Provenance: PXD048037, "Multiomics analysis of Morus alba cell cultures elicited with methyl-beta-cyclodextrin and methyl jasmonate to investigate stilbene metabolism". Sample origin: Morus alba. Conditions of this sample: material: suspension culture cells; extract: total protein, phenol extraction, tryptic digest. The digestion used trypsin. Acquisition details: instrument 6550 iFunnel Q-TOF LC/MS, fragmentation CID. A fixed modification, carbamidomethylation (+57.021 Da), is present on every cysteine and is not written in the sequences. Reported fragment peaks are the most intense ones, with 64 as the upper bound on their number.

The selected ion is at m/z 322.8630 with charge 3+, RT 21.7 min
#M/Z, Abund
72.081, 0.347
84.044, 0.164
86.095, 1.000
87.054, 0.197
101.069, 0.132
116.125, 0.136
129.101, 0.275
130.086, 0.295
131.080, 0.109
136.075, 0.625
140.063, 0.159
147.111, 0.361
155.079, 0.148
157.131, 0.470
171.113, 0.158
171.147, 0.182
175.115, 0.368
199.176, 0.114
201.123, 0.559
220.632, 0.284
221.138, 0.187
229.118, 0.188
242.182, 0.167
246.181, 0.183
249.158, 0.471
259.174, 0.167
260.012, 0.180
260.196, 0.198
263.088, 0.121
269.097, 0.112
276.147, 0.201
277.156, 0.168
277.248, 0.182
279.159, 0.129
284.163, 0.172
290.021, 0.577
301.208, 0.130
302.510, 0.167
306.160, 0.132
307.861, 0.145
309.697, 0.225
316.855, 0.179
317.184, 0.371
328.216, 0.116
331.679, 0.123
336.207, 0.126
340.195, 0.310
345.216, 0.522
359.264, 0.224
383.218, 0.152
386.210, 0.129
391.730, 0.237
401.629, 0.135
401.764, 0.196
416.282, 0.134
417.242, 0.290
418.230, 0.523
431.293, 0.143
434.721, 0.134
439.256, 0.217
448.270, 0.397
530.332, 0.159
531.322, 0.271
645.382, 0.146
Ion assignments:
imm(V): 72.08
imm(Q-17): 84.04
imm(L/I): 86.10
imm(Q): 101.07
y1-18: 129.10
y1-17: 130.09
y1: 147.11
a2: 157.13
y2: 260.20
b5^2: 276.15
precursor-18^3: 316.86
precursor-17^3: 317.18
y3: 359.26
y7-17^2: 383.22
y7^2: 391.73
y4: 416.28
y8-18^2: 439.26
y8^2: 448.27
y6: 645.38
Call: ALHTQGVLK
ID confidence: very strong
PTMs: none | Elemental formula: C43H75N13O12 | Calculated monoisotopic mass: 965.5658 Da | Precursor mass error: +1.4 ppm | Intensity explained: 35% | Bonds covered: 7 of 8 | Source protein: Methylthioribose-1-phosphate isomerase (L484_027414, W9QSI1) | Neutral mass: 965.567 Da